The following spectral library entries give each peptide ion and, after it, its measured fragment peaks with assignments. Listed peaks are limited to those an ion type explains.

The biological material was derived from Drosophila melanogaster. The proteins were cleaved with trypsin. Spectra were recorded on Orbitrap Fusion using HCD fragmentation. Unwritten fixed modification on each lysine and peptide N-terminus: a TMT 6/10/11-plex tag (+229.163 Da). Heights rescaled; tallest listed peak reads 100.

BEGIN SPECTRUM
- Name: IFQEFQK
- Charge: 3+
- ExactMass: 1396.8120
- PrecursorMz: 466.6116
       m/z Height (%) annotation
--------------------------------
   120.081        100 immonium F
   230.170         50 cleaved tag
   244.157          7 y2-NH3(2+)
   258.108          1 internal QE
   276.134          3 internal FQ
   315.259         25         a1
   343.254         69         b1
   359.249          2     y1-NH3
   376.275         80         y1
   462.328         10         a2
   486.323          8     y2-H2O
   487.307         47     y2-NH3
   490.322         76         b2
   504.334         73         y2
   590.386         16         a3
   618.381         60         b3
   634.375          2     y3-NH3
   651.402         21         y3
   719.429         24         a4
   730.397          6     b4-NH3
   747.424         50         b4
   762.435          2     y4-H2O
   780.445          4         y4
   866.497          2         a5
   894.492          2         b5
END SPECTRUM
Estimated probability: 0.99

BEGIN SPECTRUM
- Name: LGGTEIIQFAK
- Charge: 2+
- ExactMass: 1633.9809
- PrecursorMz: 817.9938
       m/z Height (%) annotation
--------------------------------
   120.081          5 immonium F
   230.169        100 cleaved tag
   315.258         20         a1
   343.253         25         b1
   376.274         37         y1
   400.274          9         b2
   447.311         20         y2
   457.295          7         b3
   530.348          5         a4
   558.343          8         b4
   594.379         21         y3
   659.390          9         a5
   687.385         41         b5
   704.428          3     y4-H2O
   705.408          5     y4-NH3
   722.437         19         y4
   772.474          9         a6
   800.469         34         b6
   835.522         14         y5
   885.558          3         a7
   913.553         20         b7
   931.582          3     y6-NH3
   948.604          5         y6
  1041.611         17         b8
  1077.650          3         y7
  1188.678          6         b9
  1189.682          8 b9 isotope
  1259.716          5        b10
  1292.738          7        y10
  1293.739         10 y10 isotope
END SPECTRUM
Estimated probability: 0.99

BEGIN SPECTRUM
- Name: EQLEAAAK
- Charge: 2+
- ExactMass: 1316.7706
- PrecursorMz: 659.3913
       m/z Height (%) annotation
--------------------------------
   201.087          1 internal EA
   214.155          2 internal QL-CO
   230.170        100 cleaved tag
   242.150          2 internal QL
   314.171          1 internal LEA
   331.218         31         a1
   353.182          1 internal QLE-H2O
   359.213         66         b1
   371.192          2 internal QLE
   376.276         48         y1
   442.230          2 internal QLEA
   447.313         42         y2
   459.277         15         a2
   487.272         67         b2
   518.351         37         y3
   572.362         18         a3
   589.388         50         y4
   600.357         31         b3
   650.390         10 precursor-H2O(2+)
   650.883         12 precursor-NH3(2+)
   700.421          5     y5-H2O
   701.404         11     y5-NH3
   718.432         34         y5
   729.400         54         b4
   772.443          4         a5
   800.437         36         b5
   831.516         20         y6
   843.480          4         a6
   871.475         34         b6
   914.517          2         a7
   941.564          3     y7-H2O
   942.508         16         b7
   959.576         14         y7
END SPECTRUM
Estimated probability: 0.99

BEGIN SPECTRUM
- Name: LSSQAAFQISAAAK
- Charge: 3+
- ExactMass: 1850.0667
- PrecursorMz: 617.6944
       m/z Height (%) annotation
--------------------------------
   120.081         41 immonium F
   159.076          2 internal SA
   183.112          1 internal IS-H2O
   191.118          4 internal AF-CO
   201.123          1 internal IS
   219.112          3 internal AF
   230.113          2 internal SAA
   230.170         22 cleaved tag
   276.133         16 internal FQ
   315.258          2         a1
   343.253          5         b1
   347.171          2 internal AFQ
   376.275         34         y1
   430.285          4         b2
   447.312         42         y2
   499.307          3     b3-H2O
   517.317          5         b3
   518.349         43         y3
   589.386         27         y4
   627.365          3     b4-H2O
   645.375         35         b4
   658.407          3     y5-H2O
   676.418         62         y5
   688.418          5         a5
   716.412         54         b5
   759.455          6         a6
   770.422          2     b6-NH3
   787.449        100         b6
   789.500         17         y6
   900.533          2     y7-NH3
   906.523          6         a7
   917.560          3         y7
   934.518         28         b7
  1034.581          3         a8
  1062.576         18         b8
END SPECTRUM
Estimated probability: 0.99